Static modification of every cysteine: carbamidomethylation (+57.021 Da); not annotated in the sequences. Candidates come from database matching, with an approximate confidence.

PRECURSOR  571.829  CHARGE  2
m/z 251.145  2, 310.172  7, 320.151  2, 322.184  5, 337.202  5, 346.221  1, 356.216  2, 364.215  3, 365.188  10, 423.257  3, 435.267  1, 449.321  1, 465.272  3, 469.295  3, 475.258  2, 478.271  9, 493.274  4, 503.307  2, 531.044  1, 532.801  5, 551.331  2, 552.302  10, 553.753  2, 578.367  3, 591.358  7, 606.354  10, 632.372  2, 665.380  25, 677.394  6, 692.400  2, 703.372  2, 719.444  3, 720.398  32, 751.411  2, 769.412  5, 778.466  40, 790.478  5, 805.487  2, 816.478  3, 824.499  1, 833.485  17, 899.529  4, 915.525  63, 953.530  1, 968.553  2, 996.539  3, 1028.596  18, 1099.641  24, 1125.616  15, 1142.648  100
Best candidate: (+43.01)-ALHIIELYK
Est. probability: 75%
Annotation: 310.172: y2 +YK | 423.257: y3 +L | 552.302: y4 +E | 665.380: y5 +I | 778.466: y6 +I | 915.525: y7 +H | 1028.596: y8 +L | 365.188: b3 +(+43.01)-ALH | 478.271: b4 +I | 591.358: b5 +I | 720.398: b6 +E | 833.485: b7 +L | 996.539: b8 +Y | 337.202: a3 | 692.400: a6 | 805.487: a7 | 968.553: a8 | 1142.648: precursor | 356.216: int(IIE) | 469.295: int(IIEL) | 493.274: int(HIIE)

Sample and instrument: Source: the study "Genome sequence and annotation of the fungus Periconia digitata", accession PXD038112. Taxon: Periconia digitata. The digest was prepared with trypsin. Spectrometer: timsTOF Pro.